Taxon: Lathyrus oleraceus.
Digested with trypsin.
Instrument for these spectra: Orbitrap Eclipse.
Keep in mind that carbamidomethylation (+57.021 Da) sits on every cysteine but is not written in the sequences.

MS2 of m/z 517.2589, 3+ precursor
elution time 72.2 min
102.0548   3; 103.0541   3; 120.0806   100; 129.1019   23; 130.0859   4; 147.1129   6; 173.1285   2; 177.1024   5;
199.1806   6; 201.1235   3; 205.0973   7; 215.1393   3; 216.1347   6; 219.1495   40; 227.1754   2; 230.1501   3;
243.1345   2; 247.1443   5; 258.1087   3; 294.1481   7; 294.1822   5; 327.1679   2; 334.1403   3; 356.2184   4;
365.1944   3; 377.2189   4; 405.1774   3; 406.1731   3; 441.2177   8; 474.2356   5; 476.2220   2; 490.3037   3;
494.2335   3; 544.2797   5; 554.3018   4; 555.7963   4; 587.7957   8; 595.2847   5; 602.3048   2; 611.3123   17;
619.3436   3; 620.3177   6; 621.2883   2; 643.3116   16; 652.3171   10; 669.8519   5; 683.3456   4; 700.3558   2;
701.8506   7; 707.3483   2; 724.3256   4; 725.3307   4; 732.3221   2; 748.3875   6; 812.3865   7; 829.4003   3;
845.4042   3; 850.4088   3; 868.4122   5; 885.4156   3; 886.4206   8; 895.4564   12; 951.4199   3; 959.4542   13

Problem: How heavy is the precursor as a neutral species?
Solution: It comes to 1548.755 Da, via (m/z − 1.00728) × 3.

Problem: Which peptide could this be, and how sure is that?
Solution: FVESKFEEIFM[Oxidation]K
Assignment confidence: 0.99

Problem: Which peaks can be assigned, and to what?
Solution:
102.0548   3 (imm. E); 103.0541   3 (?); 120.0806   100 (imm. F); 129.1019   23 (y(1)-H2O); 130.0859   4 (y(1)-NH3); 147.1129   6 (y(1)); 173.1285   2 (?); 177.1024   5 (?);
199.1806   6 (?); 201.1235   3 (?); 205.0973   7 (?); 215.1393   3 (int(EI-CO)); 216.1347   6 (int(SK)); 219.1495   40 (a(2)); 227.1754   2 (?); 230.1501   3 (y(2)-CH4SO);
243.1345   2 (int(EI)); 247.1443   5 (b(2)); 258.1087   3 (?); 294.1481   7 (y(2)); 294.1822   5 (?); 327.1679   2 (?); 334.1403   3 (?); 356.2184   4 (?);
365.1944   3 (?); 377.2189   4 (y(3)-CH4SO); 405.1774   3 (?); 406.1731   3 (?); 441.2177   8 (y(3)); 474.2356   5 (?); 476.2220   2 (?); 490.3037   3 (y(4)-CH4SO);
494.2335   3 (?); 544.2797   5 (y(8)^2+); 554.3018   4 (y(4)); 555.7963   4 (y(9)-CH4SO^2+); 587.7957   8 (y(9)^2+); 595.2847   5 (?); 602.3048   2 (?); 611.3123   17 (?);
619.3436   3 (y(5)-CH4SO); 620.3177   6 (y(10)-CH4SO^2+); 621.2883   2 (?); 643.3116   16 (y(10)-H2O^2+); 652.3171   10 (y(10)^2+); 669.8519   5 (y(11)-CH4SO^2+); 683.3456   4 (y(5)); 700.3558   2 (?);
701.8506   7 (y(11)^2+); 707.3483   2 (?); 724.3256   4 (?); 725.3307   4 (?); 732.3221   2 (?); 748.3875   6 (y(6)-CH4SO); 812.3865   7 (y(6)); 829.4003   3 (?);
845.4042   3 (?); 850.4088   3 (?); 868.4122   5 (?); 885.4156   3 (?); 886.4206   8 (?); 895.4564   12 (y(7)-CH4SO); 951.4199   3 (?); 959.4542   13 (y(7))